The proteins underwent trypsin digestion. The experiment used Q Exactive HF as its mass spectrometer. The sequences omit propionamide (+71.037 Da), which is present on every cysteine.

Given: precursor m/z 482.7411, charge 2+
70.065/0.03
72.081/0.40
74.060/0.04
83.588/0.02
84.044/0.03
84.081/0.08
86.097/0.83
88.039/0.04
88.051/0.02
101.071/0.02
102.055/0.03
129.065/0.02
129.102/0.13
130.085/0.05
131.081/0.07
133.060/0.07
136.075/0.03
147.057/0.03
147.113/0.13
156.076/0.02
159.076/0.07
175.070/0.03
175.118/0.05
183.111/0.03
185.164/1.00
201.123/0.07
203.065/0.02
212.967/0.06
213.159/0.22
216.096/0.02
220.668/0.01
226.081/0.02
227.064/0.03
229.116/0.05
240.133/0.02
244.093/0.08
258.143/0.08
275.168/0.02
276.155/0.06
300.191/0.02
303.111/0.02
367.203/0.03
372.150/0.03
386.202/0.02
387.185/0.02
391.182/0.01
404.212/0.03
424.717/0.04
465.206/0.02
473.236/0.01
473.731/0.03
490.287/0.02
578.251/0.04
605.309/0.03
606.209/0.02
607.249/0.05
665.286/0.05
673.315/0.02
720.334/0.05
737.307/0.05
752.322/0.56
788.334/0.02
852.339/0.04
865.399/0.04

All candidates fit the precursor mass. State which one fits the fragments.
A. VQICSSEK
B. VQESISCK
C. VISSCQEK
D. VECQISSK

C, that is, VISSCQEK.

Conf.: confident, 99%
Annotated peaks:
185.164 a2
86.097 imm L/I
752.322 y6
72.081 imm V
213.159 b2
129.102 y1-H2O
147.113 y1
84.081 imm K-NH3
258.143 y2-H2O
201.123 IS internal
276.155 y2
665.286 y5
130.085 y1-NH3
865.399 y7
84.044 imm E-H2O
102.055 imm E
175.070 SS internal
473.731 prec-H2O²⁺
183.111 IS-H2O internal
404.212 y3
101.071 imm Q
386.202 y3-H2O
387.185 y3-NH3
300.191 b3
303.111 CQ internal